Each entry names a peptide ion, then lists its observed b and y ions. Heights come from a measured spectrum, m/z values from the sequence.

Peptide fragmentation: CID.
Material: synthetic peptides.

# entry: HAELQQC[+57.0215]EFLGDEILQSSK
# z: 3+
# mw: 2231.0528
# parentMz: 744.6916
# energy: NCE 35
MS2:
(226.119,5) <b4(2+)>|(234.145,58) <y2>|(290.148,5) <b5(2+)>|(321.177,343) <y3>|(338.146,22) <b3>
(338.205,22) <y6(2+)>|(354.177,24) <b6(2+)>|(402.727,12) <y7(2+)>|(434.193,35) <b7(2+)>|(449.235,322) <y4>
(451.230,34) <b4>|(460.240,22) <y8(2+)>|(488.751,56) <y9(2+)>|(498.714,73) <b8(2+)>|(545.293,143) <y10(2+)>
(562.320,318) <y5>|(572.248,446) <b9(2+)>|(579.289,42) <b5>|(618.827,42) <y11(2+)>|(628.790,918) <b10(2+)>
(657.301,293) <b11(2+)>|(675.404,136) <y6>|(683.348,65) <y12(2+)>|(707.347,161) <b6>|(714.814,82) <b12(2+)>
(763.364,16) <y13(2+)>|(779.336,374) <b13(2+)>|(804.446,78) <y7>|(827.393,101) <y14(2+)>|(835.878,818) <b14(2+)>
(867.378,37) <b7>|(892.420,919) <b15(2+)>|(919.473,176) <y8>|(947.964,64) <y16(2+)>|(956.449,999) <b16(2+)>
(976.495,678) <y9>|(996.420,142) <b8>|(999.965,366) <b17(2+)>|(1012.486,37) <y17(2+)>|(1043.481,243) <b18(2+)>
(1048.004,6) <y18(2+)>|(1089.579,133) <y10>|(1143.489,112) <b9>|(1236.647,32) <y11>|(1256.573,53) <b10>
(1313.594,19) <b11>|(1365.690,4) <y12>|(1428.621,11) <b12>|(1557.664,11) <b13>

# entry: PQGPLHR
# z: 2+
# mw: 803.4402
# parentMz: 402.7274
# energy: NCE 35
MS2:
(175.119,94) <y1>|(226.119,314) <b2>|(261.661,4) <y4(2+)>|(283.140,61) <b3>|(290.172,44) <y5(2+)>
(312.178,55) <y2>|(315.672,6) <b6(2+)>|(354.201,90) <y6(2+)>|(380.193,25) <b4>|(425.262,10) <y3>
(493.277,15) <b5>|(522.315,119) <y4>|(579.336,999) <y5>|(630.336,115) <b6>|(707.395,101) <y6>

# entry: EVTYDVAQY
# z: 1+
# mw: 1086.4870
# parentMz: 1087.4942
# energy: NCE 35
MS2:
(310.140,11) <y2>|(330.166,13) <b3>|(381.177,41) <y3>|(480.245,46) <y4>|(493.229,15) <b4>
(595.272,72) <y5>|(608.256,192) <b5>|(707.325,644) <b6>|(758.336,124) <y6>|(778.362,616) <b7>
(859.383,186) <y7>|(906.420,999) <b8>|(958.452,5) <y8>

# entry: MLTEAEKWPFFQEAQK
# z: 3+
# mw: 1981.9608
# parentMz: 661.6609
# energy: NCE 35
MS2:
(245.132,40) <b2>|(275.171,4) <y2>|(302.158,11) <y5(2+)>|(346.180,27) <b3>|(346.208,27) <y3>
(375.693,16) <y6(2+)>|(402.202,17) <b7(2+)>|(449.227,6) <y7(2+)>|(475.222,44) <b4>|(475.251,44) <y4>
(495.242,32) <b8(2+)>|(497.753,205) <y8(2+)>|(543.768,103) <b9(2+)>|(546.259,27) <b5>|(590.793,63) <y9(2+)>
(603.310,71) <y5>|(617.302,77) <b10(2+)>|(654.840,71) <y10(2+)>|(675.302,28) <b6>|(690.836,32) <b11(2+)>
(719.362,132) <y11(2+)>|(750.378,99) <y6>|(754.866,297) <b12(2+)>|(754.880,297) <y12(2+)>|(803.397,25) <b7>
(819.387,188) <b13(2+)>|(819.402,188) <y13(2+)>|(869.925,999) <y14(2+)>|(897.446,49) <y7>|(918.935,30) <b15(2+)>
(926.467,93) <y15(2+)>|(989.476,91) <b8>|(994.499,70) <y8>|(1086.529,1) <b9>|(1180.579,8) <y9>
(1233.597,10) <b10>|(1308.674,1) <y10>|(1380.666,1) <b11>

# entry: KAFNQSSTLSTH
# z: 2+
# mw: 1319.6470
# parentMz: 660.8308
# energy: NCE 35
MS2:
(200.139,34) <b2>|(257.124,176) <y2>|(323.164,4) <y6(2+)>|(344.156,350) <y3>|(347.208,60) <b3>
(366.680,3) <y7(2+)>|(432.714,6) <b8(2+)>|(457.241,118) <y4>|(461.251,92) <b4>|(487.731,35) <y9(2+)>
(489.256,24) <b9(2+)>|(532.772,4) <b10(2+)>|(558.288,189) <y5>|(561.265,55) <y10(2+)>|(583.296,8) <b11(2+)>
(589.309,85) <b5>|(596.783,69) <y11(2+)>|(645.320,277) <y6>|(676.341,62) <b6>|(732.352,524) <y7>
(763.373,85) <b7>|(860.411,113) <y8>|(864.421,163) <b8>|(974.454,320) <y9>|(977.505,677) <b9>
(1064.537,416) <b10>|(1121.522,465) <y10>|(1165.585,999) <b11>|(1192.559,459) <y11>

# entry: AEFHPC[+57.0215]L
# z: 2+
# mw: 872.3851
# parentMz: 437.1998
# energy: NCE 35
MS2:
(132.102,21) <y1>|(201.087,289) <b2>|(291.637,1) <b5(2+)>|(292.133,11) <y2>|(337.160,5) <y5(2+)>
(348.155,16) <b3>|(371.652,120) <b6(2+)>|(389.185,273) <y3>|(401.681,19) <y6(2+)>|(485.214,214) <b4>
(526.244,50) <y4>|(582.267,12) <b5>|(673.313,999) <y5>|(742.298,178) <b6>|(802.355,34) <y6>

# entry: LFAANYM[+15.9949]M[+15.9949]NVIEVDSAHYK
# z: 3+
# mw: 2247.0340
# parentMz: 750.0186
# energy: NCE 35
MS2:
(224.121,9) <y3(2+)>|(261.160,399) <b2>|(303.156,20) <y5(2+)>|(310.176,163) <y2>|(332.197,265) <b3>
(403.234,116) <b4>|(410.203,20) <y7(2+)>|(447.235,98) <y3>|(517.277,105) <b5>|(518.272,148) <y4>
(531.267,145) <y9(2+)>|(580.801,147) <y10(2+)>|(605.304,222) <y5>|(637.822,199) <y11(2+)>|(680.340,137) <b6>
(711.340,192) <y12(2+)>|(720.331,286) <y6>|(784.858,999) <y13(2+)>|(819.400,237) <y7>|(827.376,44) <b7>
(948.442,481) <y8>|(958.930,297) <y16(2+)>|(969.940,104) <b17(2+)>|(974.411,49) <b8>|(1061.526,418) <y9>
(1067.982,67) <y18(2+)>|(1088.454,50) <b9>|(1160.595,25) <y10>|(1187.522,181) <b10>|(1274.638,24) <y11>
(1643.744,9) <b14>|(1801.813,3) <b16>

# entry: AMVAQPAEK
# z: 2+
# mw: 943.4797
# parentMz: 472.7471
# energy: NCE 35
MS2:
(147.113,16) <y1>|(203.085,381) <b2>|(222.626,7) <y4(2+)>|(276.155,25) <y2>|(286.656,5) <y5(2+)>
(302.153,236) <b3>|(322.174,3) <y6(2+)>|(347.193,6) <y3>|(371.708,343) <y7(2+)>|(373.190,153) <b4>
(437.229,72) <y8(2+)>|(444.245,362) <y4>|(501.249,171) <b5>|(572.304,259) <y5>|(598.302,3) <b6>
(643.341,688) <y6>|(669.339,22) <b7>|(742.409,999) <y7>|(798.381,74) <b8>|(873.450,2) <y8>

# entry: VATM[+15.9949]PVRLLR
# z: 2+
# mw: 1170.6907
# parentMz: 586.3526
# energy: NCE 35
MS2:
(171.113,32) <b2>|(175.119,371) <y1>|(272.160,132) <b3>|(288.203,67) <y2>|(377.258,287) <y6(2+)>
(386.213,54) <b7(2+)>|(401.287,366) <y3>|(442.755,128) <b8(2+)>|(499.297,110) <b9(2+)>|(501.300,260) <y8(2+)>
(516.249,56) <b5>|(536.818,501) <y9(2+)>|(557.388,495) <y4>|(615.317,53) <b6>|(656.457,32) <y5>
(753.509,269) <y6>|(771.418,138) <b7>|(884.502,100) <b8>|(900.545,21) <y7>|(997.586,999) <b9>
(1001.592,30) <y8>

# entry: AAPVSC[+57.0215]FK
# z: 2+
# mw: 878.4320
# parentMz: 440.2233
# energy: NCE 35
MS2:
(143.081,11) <b2>|(147.113,17) <y1>|(240.134,3) <b3>|(271.126,1) <y4(2+)>|(294.181,1) <y2>
(339.203,5) <b4>|(369.186,999) <y6(2+)>|(404.705,3) <y7(2+)>|(426.235,4) <b5>|(454.212,4) <y3>
(541.244,10) <y4>|(586.265,1) <b6>|(640.312,5) <y5>|(733.334,2) <b7>|(737.365,56) <y6>
(808.402,1) <y7>

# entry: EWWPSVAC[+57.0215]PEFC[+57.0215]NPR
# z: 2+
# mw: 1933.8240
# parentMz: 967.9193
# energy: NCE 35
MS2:
(272.172,6) <y2>|(316.129,33) <b2>|(386.215,22) <y3>|(460.208,9) <y7(2+)>|(502.208,68) <b3>
(540.224,5) <y8(2+)>|(546.245,61) <y4>|(599.261,18) <b4>|(625.276,9) <y10(2+)>|(686.293,3) <b5>
(693.314,58) <y5>|(717.319,999) <y12(2+)>|(785.362,99) <b6>|(810.358,337) <y13(2+)>|(822.356,19) <y6>
(856.399,77) <b7>|(903.398,21) <y14(2+)>|(919.409,514) <y7>|(1016.429,88) <b8>|(1079.440,372) <y8>
(1113.482,5) <b9>|(1150.477,517) <y9>|(1242.525,11) <b10>|(1249.545,49) <y10>|(1336.577,41) <y11>
(1389.593,20) <b11>|(1433.630,559) <y12>|(1549.624,12) <b12>|(1619.709,8) <y13>|(1663.667,20) <b13>
(1760.720,1) <b14>

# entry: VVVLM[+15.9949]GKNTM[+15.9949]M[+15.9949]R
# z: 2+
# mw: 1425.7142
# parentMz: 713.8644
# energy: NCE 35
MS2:
(298.213,308) <b3>|(322.154,60) <y2>|(372.228,22) <b7(2+)>|(406.691,48) <y6(2+)>|(411.297,204) <b4>
(429.249,20) <b8(2+)>|(435.202,39) <y7(2+)>|(469.190,92) <y3>|(508.720,144) <y8(2+)>|(553.291,54) <b10(2+)>
(558.332,290) <b5>|(565.262,619) <y9(2+)>|(570.237,311) <y4>|(614.796,999) <y10(2+)>|(615.353,999) <b6>
(626.809,80) <b11(2+)>|(664.330,225) <y11(2+)>|(684.280,832) <y5>|(743.448,134) <b7>|(812.375,179) <y6>
(857.491,128) <b8>|(869.397,743) <y7>|(958.539,68) <b9>|(1016.432,338) <y8>|(1105.574,36) <b10>
(1129.516,166) <y9>|(1228.585,41) <y10>|(1252.610,101) <b11>

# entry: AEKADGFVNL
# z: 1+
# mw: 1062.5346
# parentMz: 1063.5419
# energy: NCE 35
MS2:
(329.182,17) <b3>|(345.213,45) <y3>|(400.219,65) <b4>|(492.282,6) <y4>|(515.246,492) <b5>
(549.303,15) <y5>|(572.267,72) <b6>|(664.330,30) <y6>|(719.336,438) <b7>|(735.367,95) <y7>
(818.404,999) <b8>|(863.462,401) <y8>|(932.447,543) <b9>|(992.505,22) <y9>

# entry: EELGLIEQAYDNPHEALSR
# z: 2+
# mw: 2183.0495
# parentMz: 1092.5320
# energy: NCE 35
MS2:
(372.177,31) <b3>|(375.235,59) <y3>|(429.198,33) <b4>|(446.272,226) <y4>|(519.752,2) <y9(2+)>
(542.282,75) <b5>|(575.315,178) <y5>|(601.283,8) <y10(2+)>|(655.366,80) <b6>|(700.831,11) <y12(2+)>
(712.374,105) <y6>|(765.353,41) <y13(2+)>|(784.409,78) <b7>|(805.378,1) <b14(2+)>|(809.426,909) <y7>
(821.895,90) <y14(2+)>|(878.437,103) <y15(2+)>|(905.418,50) <b16(2+)>|(906.947,177) <y16(2+)>|(912.467,88) <b8>
(923.469,999) <y8>|(963.489,367) <y17(2+)>|(983.504,184) <b9>|(1005.476,29) <b18(2+)>|(1028.011,85) <y18(2+)>
(1038.496,479) <y9>|(1146.568,84) <b10>|(1201.560,703) <y10>|(1261.595,168) <b11>|(1272.597,547) <y11>
(1375.638,102) <b12>|(1400.655,300) <y12>|(1472.690,9) <b13>|(1529.698,555) <y13>|(1609.749,85) <b14>
(1642.782,182) <y14>|(1738.792,153) <b15>|(1755.866,4) <y15>|(1809.829,61) <b16>|(1812.887,15) <y16>
(1922.913,68) <b17>|(1925.972,2) <y17>